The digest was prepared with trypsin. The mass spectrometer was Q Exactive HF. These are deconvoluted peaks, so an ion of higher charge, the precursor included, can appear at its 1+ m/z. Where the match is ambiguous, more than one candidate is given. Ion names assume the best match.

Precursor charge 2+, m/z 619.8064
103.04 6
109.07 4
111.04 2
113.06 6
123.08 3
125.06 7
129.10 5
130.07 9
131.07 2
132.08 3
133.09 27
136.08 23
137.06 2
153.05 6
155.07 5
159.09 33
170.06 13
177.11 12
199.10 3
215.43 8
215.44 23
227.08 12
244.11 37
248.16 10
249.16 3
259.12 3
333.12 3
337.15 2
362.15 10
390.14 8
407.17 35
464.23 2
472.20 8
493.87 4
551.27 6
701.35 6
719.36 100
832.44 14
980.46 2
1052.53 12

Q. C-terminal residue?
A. Residue: lysine (K).

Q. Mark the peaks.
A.
* 719.36 = y7
* 244.11 = b2
* 407.17 = b3
* 159.09 = imm. W
* 136.08 = imm. Y
* 832.44 = y8
* 1052.53 = y10
* 248.16 = y2
* 472.20 = PASTD internal
* 551.27 = y5
* 701.35 = y7-H2O
* 129.10 = y1-H2O
* 464.23 = y4

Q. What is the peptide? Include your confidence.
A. WGYLPASTDTK [almost certain, 99%]

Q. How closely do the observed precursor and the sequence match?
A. Calc. m/z 619.8062, error +0.3 ppm.

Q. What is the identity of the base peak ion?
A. m/z: 719.36 | Ion: y7 | Description: the last 7 residues (PASTDTK), charge 1+